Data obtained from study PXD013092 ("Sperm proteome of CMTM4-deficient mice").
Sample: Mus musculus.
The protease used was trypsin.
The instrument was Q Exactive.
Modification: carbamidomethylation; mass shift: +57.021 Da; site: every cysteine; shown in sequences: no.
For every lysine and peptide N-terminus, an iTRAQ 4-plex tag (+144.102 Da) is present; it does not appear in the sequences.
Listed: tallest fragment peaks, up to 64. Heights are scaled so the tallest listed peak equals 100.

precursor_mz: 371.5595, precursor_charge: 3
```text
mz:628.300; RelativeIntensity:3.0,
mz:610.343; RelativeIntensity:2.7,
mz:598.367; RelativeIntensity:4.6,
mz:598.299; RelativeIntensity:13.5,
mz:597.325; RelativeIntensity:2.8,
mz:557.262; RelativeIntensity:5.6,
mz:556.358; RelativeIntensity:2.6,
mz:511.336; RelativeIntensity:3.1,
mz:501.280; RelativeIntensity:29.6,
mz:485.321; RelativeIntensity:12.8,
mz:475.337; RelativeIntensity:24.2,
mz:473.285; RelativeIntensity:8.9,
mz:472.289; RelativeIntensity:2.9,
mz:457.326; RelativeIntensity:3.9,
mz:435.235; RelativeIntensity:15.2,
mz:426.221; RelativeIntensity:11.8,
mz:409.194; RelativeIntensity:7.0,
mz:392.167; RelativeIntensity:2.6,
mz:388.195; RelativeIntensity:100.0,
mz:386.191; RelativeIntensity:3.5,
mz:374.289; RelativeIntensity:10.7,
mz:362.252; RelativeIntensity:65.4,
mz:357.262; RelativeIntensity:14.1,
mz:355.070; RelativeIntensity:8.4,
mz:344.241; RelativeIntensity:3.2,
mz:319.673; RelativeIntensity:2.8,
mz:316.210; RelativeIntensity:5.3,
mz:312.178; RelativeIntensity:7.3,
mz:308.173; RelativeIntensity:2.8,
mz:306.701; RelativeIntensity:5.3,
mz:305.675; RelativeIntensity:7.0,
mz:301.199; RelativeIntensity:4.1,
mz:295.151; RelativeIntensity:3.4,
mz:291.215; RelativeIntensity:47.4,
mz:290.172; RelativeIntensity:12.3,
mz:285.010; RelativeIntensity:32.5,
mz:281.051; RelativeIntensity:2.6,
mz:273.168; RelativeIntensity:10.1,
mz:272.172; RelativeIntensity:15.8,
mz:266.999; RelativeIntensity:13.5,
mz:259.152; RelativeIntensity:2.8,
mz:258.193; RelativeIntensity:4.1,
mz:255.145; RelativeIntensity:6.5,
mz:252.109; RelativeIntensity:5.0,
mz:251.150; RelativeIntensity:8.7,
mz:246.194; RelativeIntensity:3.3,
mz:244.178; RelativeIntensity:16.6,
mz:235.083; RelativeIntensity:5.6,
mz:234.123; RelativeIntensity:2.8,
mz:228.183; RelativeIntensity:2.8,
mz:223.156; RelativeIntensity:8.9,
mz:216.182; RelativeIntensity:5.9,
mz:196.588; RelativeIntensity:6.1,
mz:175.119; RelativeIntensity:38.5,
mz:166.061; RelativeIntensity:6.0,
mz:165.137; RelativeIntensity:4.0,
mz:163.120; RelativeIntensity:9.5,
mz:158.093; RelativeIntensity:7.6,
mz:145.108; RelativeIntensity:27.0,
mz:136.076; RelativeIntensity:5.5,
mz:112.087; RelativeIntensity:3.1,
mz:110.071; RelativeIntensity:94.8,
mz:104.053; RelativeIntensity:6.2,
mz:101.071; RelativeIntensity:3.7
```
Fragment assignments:
y1 +K: 291.215
y2 +A: 362.252
y3 +L: 475.337
y4²⁺ +H: 306.701
b1 +Q: 273.168
b2 +D: 388.195
b3 +I: 501.280
b4²⁺ +H: 319.673
y2-H2O: 344.241
y3-H2O: 457.326
a3: 473.285
internal IH-CO: 223.156
internal IH: 251.150
immonium Q: 101.071
immonium H: 110.071
whole tag: 145.108
Best candidate: QDIHLAK
Probability: 99%
Competing matches: none
PTMs: only the fixed ones; Molecular formula: C44[13C]6H85N13[15N]2O13; Cleavages seen: 6 of 6; Taxon: Mus musculus; Measured neutral mass: 1111.657 Da